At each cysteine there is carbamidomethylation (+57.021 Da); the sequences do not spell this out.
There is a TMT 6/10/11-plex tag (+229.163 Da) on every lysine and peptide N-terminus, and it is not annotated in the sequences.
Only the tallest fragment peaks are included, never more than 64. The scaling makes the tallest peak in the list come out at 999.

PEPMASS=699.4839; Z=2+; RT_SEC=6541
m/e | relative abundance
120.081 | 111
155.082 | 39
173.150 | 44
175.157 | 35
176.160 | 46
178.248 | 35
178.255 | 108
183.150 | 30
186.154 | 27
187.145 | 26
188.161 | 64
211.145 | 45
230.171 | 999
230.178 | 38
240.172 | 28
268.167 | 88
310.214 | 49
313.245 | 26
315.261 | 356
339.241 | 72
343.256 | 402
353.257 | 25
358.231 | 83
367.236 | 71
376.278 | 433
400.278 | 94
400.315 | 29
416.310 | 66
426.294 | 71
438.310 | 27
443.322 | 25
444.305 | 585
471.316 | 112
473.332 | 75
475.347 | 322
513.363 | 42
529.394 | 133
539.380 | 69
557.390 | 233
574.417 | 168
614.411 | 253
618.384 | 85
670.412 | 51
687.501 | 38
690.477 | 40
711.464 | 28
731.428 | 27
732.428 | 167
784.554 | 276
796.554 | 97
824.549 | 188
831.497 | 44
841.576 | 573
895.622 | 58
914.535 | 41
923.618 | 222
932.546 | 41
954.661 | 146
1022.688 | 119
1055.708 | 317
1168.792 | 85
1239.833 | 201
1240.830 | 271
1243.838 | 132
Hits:
  ITIGPLVVK (prob. 99%)
Mods: only the fixed ones
Mass error: +7.8 ppm
Intensity explained: 74%
Backbone bonds with an ion: 8 of 8
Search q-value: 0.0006
Measured neutral mass: 1396.953 Da
Specificity: one end was not made by the enzyme
Residues the ladder does not order: none
Assigned peaks: 230.171 tag ion, 444.305 b2, 841.576 y6, 376.278 y1, 343.256 b1, 315.261 a1, 475.347 y2, 1055.708 y8, 784.554 y5, 614.411 b4, 557.390 b3, 923.618 b7, 824.549 b6, 574.417 y3, 954.661 y7, 529.394 a3, 1022.688 b8, 796.554 a6, 268.167 IGP internal, 426.294 b2-H2O, 367.236 GPLV internal, 539.380 b3-H2O, 416.310 a2, 895.622 a7, 310.214 PLV internal, 211.145 PL internal, 690.477 p-H2O++, 155.082 GP internal, 687.501 y4, 183.150 PL-CO internal, 711.464 b5

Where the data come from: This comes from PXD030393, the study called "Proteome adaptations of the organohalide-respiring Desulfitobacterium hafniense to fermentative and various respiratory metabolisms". Species of origin: Desulfitobacterium hafniense DCB-2. Conditions of this sample: strain: DCB-2; material: cells; extract: OFF-Gel peptide fraction; fraction: 12. The sample was digested using trypsin. Fragmentation was carried out by HCD, with Orbitrap Fusion Lumos as the instrument.